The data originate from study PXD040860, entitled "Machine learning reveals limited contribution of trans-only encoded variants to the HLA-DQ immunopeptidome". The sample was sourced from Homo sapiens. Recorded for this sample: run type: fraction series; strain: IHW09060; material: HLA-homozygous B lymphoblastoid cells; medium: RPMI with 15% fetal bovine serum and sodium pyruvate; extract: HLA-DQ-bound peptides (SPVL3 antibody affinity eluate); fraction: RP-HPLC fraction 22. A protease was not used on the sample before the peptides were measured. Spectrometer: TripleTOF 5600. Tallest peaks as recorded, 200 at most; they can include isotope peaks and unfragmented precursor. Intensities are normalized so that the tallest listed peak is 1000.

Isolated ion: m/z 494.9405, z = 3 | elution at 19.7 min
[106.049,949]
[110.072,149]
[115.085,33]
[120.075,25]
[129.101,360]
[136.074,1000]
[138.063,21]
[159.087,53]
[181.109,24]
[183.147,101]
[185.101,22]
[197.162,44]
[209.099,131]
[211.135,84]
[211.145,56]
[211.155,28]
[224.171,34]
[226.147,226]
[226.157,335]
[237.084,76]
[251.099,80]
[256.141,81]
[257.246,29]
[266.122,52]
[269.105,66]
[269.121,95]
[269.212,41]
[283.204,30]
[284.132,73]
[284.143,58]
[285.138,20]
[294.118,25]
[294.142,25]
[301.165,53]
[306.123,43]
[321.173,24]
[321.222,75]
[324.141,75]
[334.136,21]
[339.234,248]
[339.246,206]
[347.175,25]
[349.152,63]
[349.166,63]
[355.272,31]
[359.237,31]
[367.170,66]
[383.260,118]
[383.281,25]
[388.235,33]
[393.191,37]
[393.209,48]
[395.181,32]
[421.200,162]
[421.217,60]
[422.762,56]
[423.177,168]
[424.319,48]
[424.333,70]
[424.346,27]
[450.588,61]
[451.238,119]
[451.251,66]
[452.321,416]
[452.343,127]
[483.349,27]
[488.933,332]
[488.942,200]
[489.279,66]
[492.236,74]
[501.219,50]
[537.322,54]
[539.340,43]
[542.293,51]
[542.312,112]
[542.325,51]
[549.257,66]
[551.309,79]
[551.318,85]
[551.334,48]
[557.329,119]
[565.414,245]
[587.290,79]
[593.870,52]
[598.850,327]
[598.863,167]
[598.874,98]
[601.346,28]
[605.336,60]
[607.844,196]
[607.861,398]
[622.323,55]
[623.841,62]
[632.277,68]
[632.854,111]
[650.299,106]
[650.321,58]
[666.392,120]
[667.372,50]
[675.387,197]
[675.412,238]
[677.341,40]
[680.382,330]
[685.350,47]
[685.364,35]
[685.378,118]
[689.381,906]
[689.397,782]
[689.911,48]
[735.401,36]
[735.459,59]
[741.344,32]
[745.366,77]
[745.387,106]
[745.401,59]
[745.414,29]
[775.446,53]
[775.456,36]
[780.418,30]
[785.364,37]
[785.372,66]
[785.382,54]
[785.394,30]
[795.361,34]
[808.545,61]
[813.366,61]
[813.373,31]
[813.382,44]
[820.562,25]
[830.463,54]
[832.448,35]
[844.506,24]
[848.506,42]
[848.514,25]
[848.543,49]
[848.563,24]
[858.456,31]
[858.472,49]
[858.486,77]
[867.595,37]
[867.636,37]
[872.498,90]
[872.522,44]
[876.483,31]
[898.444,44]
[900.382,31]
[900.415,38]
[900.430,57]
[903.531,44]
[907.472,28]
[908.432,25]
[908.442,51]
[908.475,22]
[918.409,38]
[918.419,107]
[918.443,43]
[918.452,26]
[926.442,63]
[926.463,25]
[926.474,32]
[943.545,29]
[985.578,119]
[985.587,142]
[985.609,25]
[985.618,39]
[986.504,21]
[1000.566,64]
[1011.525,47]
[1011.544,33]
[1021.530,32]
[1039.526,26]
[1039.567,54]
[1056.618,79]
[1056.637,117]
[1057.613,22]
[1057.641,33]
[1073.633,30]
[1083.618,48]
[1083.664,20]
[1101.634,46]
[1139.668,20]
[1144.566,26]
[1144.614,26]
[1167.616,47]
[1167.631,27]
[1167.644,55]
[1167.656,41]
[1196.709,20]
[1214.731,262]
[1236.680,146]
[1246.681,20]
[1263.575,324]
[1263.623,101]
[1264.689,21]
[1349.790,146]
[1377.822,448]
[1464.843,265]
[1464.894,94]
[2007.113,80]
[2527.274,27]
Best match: IPKILPWHAGTYS
Chance of being right: 99%
Mods: none | Calculated mass: 1481.8031 Da | Mass error: -2.3 ppm | Cleavages seen: 11 of 12 | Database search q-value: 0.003 | Protein match: B-cell receptor CD22 (CD22, P20273) | Position in protein: 383-395 | Organism: Homo sapiens
Fragment assignments: 106.049 is y1; 269.121 is y2; 918.419 is y8; 1144.566 is y10; 685.378 is y12^2; 211.145 is b2; 339.234 is b3; 452.321 is b4; 565.414 is b5; 283.204 is b5^2; 848.543 is b7; 985.587 is b8; 1056.637 is b9; 557.329 is b10^2; 1214.731 is b11; 607.861 is b11^2; 1377.822 is b12; 689.381 is b12^2; 251.099 is y2-18; 900.430 is y8-18; 321.222 is b3-18; 1196.709 is b11-18; 598.850 is b11-18^2; 680.382 is b12-18^2; 183.147 is a2; 424.333 is a4; 1349.790 is a12; 488.942 is precursor-18^3; 226.157 is PK internal; 256.141 is PW-28 internal; 266.122 is HAG internal; 284.143 is PW internal; 339.246 is PKI internal; 355.272 is KIL internal; 367.170 is HAGT internal; 395.181 is WHA internal; 421.200 is PWH internal; 492.236 is PWHA internal; 549.257 is PWHAG internal; 650.299 is PWHAGT internal; 735.459 is PKILPW internal; 110.072 is Imm-H; 136.074 is Imm-Y; 489.279 is precursor-18^3+i; 1057.641 is b9+i